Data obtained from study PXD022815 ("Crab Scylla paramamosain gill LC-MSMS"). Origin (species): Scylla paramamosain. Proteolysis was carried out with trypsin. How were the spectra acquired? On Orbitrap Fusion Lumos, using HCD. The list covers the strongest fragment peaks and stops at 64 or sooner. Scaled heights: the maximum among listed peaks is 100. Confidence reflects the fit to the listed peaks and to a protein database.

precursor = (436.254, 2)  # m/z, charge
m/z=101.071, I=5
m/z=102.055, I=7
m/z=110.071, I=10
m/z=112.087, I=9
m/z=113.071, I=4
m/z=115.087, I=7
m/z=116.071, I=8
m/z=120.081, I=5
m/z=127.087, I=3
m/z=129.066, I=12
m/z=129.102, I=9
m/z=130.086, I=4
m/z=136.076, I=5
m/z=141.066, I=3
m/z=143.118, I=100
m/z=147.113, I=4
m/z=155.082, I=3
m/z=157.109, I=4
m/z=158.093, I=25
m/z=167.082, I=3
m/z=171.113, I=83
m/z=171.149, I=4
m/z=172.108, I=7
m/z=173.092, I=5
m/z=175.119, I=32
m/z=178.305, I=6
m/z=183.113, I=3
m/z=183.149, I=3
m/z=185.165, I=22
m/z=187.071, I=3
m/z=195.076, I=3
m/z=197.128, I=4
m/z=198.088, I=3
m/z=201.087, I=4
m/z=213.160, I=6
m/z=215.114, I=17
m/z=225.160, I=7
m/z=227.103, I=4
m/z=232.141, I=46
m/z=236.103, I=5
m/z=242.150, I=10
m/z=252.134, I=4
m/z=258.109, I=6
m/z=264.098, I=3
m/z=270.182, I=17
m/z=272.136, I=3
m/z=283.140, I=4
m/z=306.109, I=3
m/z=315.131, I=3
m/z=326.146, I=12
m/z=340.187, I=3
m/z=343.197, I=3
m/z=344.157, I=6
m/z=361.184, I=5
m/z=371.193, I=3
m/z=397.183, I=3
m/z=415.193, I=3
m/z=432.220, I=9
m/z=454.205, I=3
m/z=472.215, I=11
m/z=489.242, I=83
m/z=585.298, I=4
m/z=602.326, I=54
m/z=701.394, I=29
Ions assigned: 175.119 = y(1), 232.141 = y(2), 361.184 = y(3), 432.220 = y(4), 489.242 = y(5), 602.326 = y(6), 701.394 = y(7), 171.113 = b(2), 270.182 = b(3), 157.109 = y(1)-H2O, 158.093 = y(1)-NH3, 215.114 = y(2)-NH3, 344.157 = y(3)-NH3, 415.193 = y(4)-NH3, 472.215 = y(5)-NH3, 585.298 = y(6)-NH3, 143.118 = a(2), 101.071 = internal GA-CO, 129.066 = internal GA, 173.092 = internal AE-CO, 185.165 = internal VL-CO, 187.071 = internal EG, 201.087 = internal AE, 213.160 = internal VL, 242.150 = internal LGA, 258.109 = internal GAE, 315.131 = internal GAEG, 371.193 = internal LGAE, 102.055 = Imm-E, 112.087 = Imm-R-NH3
Likeliest peptide: AVVLGAEGR
Conf.: firm, 99%
Other contenders: none close
Elemental formula: C37H66N12O12 | Monoisotopic mass: 870.4923 Da | Intensity explained: 80% | Cleavages seen: 7 of 8 | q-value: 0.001 | Measured neutral mass: 870.493 Da | Stretches of unproven order: A1-V2